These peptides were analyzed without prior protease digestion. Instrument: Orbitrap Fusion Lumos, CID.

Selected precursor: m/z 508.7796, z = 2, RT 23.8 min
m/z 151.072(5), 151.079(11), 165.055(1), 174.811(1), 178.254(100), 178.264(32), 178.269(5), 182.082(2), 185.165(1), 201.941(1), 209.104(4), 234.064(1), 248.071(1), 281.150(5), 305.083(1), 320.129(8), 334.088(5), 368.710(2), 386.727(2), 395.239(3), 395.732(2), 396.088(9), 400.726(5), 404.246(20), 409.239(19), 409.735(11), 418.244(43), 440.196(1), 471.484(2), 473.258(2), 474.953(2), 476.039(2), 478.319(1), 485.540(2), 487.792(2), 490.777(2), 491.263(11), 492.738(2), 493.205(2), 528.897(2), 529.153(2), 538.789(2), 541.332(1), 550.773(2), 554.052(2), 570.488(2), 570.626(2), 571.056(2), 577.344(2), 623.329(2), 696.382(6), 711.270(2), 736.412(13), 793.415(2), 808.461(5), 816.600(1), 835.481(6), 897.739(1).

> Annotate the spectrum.
182.082: y1, 281.150: y2, 808.461: y7, 473.258: y8²⁺, 209.104: b2, 623.329: b6, 736.412: b7, 368.710: b7²⁺, 835.481: b8, 418.244: b8²⁺, 395.732: y7-H2O²⁺, 409.239: b8-H2O²⁺, 409.735: b8-NH3²⁺

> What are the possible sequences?
AHKANTLVY, high

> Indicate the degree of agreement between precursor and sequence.
theoretical_mz=508.7798; error=-0.4 ppm.

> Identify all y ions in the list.
y1, y2, y7 and y8.

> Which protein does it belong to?
Splicing factor 3B subunit 3 (SF3B3, Q15393), residues 160 to 168.

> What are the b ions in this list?
b2, b6, b7 and b8.